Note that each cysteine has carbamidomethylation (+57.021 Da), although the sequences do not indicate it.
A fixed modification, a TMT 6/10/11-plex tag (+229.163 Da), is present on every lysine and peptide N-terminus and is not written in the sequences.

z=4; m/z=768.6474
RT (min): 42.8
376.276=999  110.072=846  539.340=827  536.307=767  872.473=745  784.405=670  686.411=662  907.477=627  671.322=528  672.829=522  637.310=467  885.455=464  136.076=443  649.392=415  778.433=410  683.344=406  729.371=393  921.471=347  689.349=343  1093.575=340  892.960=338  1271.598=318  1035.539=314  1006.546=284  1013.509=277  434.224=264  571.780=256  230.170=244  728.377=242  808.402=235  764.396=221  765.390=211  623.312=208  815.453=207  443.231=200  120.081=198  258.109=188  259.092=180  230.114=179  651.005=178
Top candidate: RCEAFGWHAIIVDGHSVEELCK (confident, 99%)
Modified residues: only the fixed ones; Chemical formula: C130[13C]8H213N35[15N]2O38S2; Calculated mass: 3070.5523 Da; Mass error: +2.7 ppm; From protein: Transketolase (Tkt, P50137); Protein's organism: Rattus norvegicus; Observed mass: 3070.560 Da; Order taken from the database: R1-H8, I11-D13
Fragment assignments: y1 at 376.276; y2 at 536.307; y3 at 649.392; y4 at 778.433; y5 at 907.477; y6 at 1006.546; y7 at 1093.575; b8^2 at 637.310; b9^2 at 672.829; b10^2 at 729.371; b13^2 at 892.960; b14^2 at 921.471; b16^3 at 689.349; b18^3 at 765.390; b19^3 at 808.402; b4-18 at 728.377; precursor-17^4 at 764.396; internal EE at 259.092; immonium H at 110.072; immonium F at 120.081; tag ion at 230.170
Probable co-eluting peptide: NPDDITQEEYGEFYK [z=3] - y2 at 539.340; b4 at 671.322; y3 at 686.411; b5 at 784.405; y4 at 815.453; y5 at 872.473; b6 at 885.455; b7 at 1013.509; y6 at 1035.539; b9 at 1271.598

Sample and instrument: The sample was sourced from Rattus norvegicus. The sample: material: adenohypophysis; multiplexed conditions: negative control and GnRH (gonadorelin) treated. Cleaved with trypsin. Which instrument and fragmentation? Q Exactive HF and HCD.